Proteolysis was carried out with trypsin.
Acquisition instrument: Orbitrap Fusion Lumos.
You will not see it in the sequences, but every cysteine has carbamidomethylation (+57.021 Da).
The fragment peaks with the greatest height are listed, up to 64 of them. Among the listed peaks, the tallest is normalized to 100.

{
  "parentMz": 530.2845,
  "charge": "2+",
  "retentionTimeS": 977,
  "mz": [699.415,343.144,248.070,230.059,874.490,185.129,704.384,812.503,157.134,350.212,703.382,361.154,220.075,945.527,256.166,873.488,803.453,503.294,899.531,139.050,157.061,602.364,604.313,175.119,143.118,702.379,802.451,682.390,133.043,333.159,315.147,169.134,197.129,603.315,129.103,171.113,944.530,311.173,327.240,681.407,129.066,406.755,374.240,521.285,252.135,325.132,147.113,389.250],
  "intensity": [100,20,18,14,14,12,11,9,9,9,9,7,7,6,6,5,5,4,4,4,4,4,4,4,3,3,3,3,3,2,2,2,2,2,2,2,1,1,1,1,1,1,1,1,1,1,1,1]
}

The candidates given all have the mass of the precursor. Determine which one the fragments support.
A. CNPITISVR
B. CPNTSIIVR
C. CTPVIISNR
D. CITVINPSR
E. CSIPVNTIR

Which one? E, CSIPVNTIR. b and y ions with a match: 2 for A, 2 for B, 3 for C, 2 for D and 11 for E.

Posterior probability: 0.99
Annotation: 133.043 -> a1 | 169.134 -> internal PV-CO | 175.119 -> y1 | 197.129 -> internal PV | 220.075 -> a2 | 230.059 -> b2-H2O | 248.070 -> b2 | 311.173 -> internal PVN | 333.159 -> a3 | 343.144 -> b3-H2O | 350.212 -> y6^2 | 361.154 -> b3 | 389.250 -> y3 | 406.755 -> y7^2 | 503.294 -> y4 | 521.285 -> parent-H2O^2 | 602.364 -> y5 | 681.407 -> y6-H2O | 682.390 -> y6-NH3 | 699.415 -> y6 | 812.503 -> y7 | 899.531 -> y8